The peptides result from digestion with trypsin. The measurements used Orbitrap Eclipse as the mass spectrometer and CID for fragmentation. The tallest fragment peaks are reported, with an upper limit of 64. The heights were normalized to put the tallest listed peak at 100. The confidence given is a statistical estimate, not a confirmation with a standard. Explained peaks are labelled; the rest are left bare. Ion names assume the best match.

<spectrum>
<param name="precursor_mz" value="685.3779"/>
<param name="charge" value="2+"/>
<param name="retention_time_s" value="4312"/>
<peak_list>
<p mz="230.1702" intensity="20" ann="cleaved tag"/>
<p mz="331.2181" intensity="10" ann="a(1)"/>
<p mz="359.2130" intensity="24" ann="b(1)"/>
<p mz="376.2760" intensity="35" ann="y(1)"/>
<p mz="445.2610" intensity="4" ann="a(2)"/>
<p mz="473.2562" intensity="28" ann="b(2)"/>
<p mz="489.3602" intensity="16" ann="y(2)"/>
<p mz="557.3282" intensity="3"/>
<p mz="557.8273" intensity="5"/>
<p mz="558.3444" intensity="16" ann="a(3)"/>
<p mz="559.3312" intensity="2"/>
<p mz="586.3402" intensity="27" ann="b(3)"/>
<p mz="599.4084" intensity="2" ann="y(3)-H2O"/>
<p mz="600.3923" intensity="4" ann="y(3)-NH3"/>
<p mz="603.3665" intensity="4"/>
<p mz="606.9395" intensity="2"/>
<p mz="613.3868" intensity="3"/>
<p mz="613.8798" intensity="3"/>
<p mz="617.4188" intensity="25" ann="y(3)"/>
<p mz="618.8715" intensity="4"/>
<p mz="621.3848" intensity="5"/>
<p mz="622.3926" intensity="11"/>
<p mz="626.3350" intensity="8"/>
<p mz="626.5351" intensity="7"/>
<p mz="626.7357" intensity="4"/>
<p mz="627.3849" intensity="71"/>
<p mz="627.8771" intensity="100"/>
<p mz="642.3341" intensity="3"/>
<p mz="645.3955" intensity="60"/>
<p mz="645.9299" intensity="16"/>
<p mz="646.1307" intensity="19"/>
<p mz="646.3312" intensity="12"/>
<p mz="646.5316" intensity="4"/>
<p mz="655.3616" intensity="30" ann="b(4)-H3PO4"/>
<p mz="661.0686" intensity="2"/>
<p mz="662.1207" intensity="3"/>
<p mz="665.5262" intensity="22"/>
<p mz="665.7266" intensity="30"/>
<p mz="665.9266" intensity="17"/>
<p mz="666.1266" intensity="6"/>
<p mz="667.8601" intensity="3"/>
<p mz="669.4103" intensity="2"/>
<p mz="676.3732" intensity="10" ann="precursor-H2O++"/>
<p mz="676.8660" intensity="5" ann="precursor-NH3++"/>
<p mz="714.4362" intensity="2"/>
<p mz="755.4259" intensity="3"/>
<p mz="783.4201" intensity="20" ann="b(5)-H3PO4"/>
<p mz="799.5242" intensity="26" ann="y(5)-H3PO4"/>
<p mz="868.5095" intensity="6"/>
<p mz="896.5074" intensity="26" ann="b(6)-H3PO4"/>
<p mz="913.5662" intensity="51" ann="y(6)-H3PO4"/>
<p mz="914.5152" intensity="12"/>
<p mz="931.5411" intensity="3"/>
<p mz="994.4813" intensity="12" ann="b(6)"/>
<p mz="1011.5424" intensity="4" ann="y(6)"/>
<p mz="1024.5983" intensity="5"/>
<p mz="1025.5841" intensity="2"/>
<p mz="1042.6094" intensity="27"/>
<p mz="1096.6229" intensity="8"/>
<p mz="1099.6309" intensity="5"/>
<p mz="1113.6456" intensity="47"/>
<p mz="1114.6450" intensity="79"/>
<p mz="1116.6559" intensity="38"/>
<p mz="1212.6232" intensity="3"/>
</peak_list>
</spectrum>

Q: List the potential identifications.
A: (+229.16)-ENIS(+79.97)QLK(+229.16) (secure)

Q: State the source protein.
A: Major facilitator superfamily-related transporter, putative (PF3D7_0914700, Q8I305), residues 8 to 14.

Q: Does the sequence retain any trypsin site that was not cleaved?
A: None.

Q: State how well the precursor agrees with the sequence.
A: A theoretical m/z of 685.3783 puts the error at -0.5 ppm.